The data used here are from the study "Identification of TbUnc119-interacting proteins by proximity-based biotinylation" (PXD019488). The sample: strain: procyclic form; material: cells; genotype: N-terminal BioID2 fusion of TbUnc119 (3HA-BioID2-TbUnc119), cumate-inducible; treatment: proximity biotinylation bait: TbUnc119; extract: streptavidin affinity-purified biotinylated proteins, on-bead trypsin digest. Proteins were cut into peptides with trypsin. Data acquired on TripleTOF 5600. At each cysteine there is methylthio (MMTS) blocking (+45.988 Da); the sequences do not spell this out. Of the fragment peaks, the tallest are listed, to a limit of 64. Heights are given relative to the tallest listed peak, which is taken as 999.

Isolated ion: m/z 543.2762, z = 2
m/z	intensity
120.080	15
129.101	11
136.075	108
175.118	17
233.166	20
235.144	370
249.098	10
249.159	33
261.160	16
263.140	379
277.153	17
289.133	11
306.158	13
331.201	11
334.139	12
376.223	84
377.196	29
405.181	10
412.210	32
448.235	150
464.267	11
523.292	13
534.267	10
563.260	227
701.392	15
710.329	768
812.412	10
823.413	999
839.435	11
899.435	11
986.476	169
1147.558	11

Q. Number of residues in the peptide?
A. Peptide length = 9 residues.

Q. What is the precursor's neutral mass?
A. It is 1084.538 Da, since (m/z − 1.00728) × 2 gives that value.

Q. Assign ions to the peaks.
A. 175.118 = y1+, 306.158 = y2+, 377.196 = y3+, 448.235 = y4+, 563.260 = y5+, 710.329 = y6+, 823.413 = y7+, 412.210 = y7++, 986.476 = y8+, 263.140 = b2+, 376.223 = b3+, 523.292 = b4+, 289.133 = y2-NH3+, 235.144 = a2+, 534.267 = prec-H2O++, 233.166 = IF-CO internal, 249.159 = YI-CO internal, 261.160 = IF internal, 277.153 = YI internal, 334.139 = FDA internal, 120.080 = imm(F), 136.075 = imm(Y)

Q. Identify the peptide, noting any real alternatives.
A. VYIFDAAMR
Reliability: very strong
Runners-up: nothing close

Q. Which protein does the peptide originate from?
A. Aconitate hydratase (Tb10.61.2880, Q388J9), residues 755 to 763.